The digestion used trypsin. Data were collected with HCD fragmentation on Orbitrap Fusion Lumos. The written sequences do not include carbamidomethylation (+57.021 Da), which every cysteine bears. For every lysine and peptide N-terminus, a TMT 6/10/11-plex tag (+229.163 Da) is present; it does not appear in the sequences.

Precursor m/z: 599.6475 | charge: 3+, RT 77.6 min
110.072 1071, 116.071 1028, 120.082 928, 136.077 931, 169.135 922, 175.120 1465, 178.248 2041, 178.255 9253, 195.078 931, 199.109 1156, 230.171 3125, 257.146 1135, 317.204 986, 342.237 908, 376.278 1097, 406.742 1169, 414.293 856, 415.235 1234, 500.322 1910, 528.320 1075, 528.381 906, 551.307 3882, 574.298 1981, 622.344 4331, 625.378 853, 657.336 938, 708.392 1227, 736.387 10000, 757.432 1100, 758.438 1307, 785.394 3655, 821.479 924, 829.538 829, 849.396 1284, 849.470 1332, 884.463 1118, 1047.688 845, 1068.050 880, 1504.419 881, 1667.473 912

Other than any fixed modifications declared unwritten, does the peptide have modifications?
Yes, list oxidation on M9.

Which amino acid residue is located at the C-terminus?
It is arginine (R).

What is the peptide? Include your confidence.
SYAANLVQM[Oxidation]GENVR
ID confidence: high, 99%

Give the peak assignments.
imm. Y	136.077
y1	175.120
tag ion	230.171
b1	317.204
b3	551.307
y5	574.298
b4	622.344
y6-64	657.336
a5	708.392
b5	736.387
y7-64	785.394
a6	821.479
y7	849.396
b6	849.470
y8-64	884.463

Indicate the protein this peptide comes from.
4Fe-4S ferredoxin iron-sulfur binding domain protein (Dhaf_2122, B8FS20), residues 239 to 252.

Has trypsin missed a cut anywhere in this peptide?
No.

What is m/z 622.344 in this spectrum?
The signal at m/z 622.344 corresponds to b4, namely the first 4 residues (SYAA), charge 1+.